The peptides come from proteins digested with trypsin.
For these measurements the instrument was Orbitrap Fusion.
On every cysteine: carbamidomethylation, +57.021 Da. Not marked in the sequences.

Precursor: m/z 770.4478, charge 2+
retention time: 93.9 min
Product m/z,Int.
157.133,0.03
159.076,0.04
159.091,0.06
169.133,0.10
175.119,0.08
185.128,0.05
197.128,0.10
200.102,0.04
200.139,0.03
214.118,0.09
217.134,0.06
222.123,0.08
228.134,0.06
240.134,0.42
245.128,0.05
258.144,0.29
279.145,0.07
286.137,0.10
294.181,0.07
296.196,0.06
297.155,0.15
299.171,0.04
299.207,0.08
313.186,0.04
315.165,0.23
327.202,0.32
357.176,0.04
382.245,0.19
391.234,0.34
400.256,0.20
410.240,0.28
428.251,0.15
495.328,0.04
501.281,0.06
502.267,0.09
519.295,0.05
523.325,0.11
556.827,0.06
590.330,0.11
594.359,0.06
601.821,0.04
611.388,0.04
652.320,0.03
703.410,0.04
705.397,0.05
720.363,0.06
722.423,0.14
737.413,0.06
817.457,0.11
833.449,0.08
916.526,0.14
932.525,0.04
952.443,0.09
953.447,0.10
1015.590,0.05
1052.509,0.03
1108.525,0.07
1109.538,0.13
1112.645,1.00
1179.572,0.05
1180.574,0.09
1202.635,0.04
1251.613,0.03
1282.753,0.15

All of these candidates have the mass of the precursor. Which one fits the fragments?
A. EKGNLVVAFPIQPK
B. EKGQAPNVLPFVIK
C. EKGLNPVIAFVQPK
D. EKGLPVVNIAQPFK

It is D, EKGLPVVNIAQPFK.

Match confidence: confident, 99%
Labelled peaks: 157.133 (int(IA-CO)), 169.133 (int(PV-CO)), 185.128 (int(IA)), 197.128 (int(PV)), 200.102 (int(AQ)), 200.139 (int(NI-CO)), 214.118 (int(VN)), 217.134 (int(PF-CO)), 228.134 (int(NI)), 240.134 (b2-H2O), 245.128 (int(PF)), 258.144 (b2), 294.181 (y2), 296.196 (int(PVV)), 297.155 (b3-H2O), 299.171 (int(NIA)), 299.207 (int(KGL)), 313.186 (int(VVN)), 315.165 (b3), 327.202 (int(VNI)), 391.234 (y3), 400.256 (a4), 410.240 (b4-H2O), 428.251 (b4), 501.281 (y4-H2O), 502.267 (y4-NH3), 519.295 (y4), 523.325 (int(PVVNI)), 556.827 (y10++), 590.330 (y5), 594.359 (int(PVVNIA)), 703.410 (y6), 817.457 (y7), 916.526 (y8), 1015.590 (y9), 1112.645 (y10), 1282.753 (y12)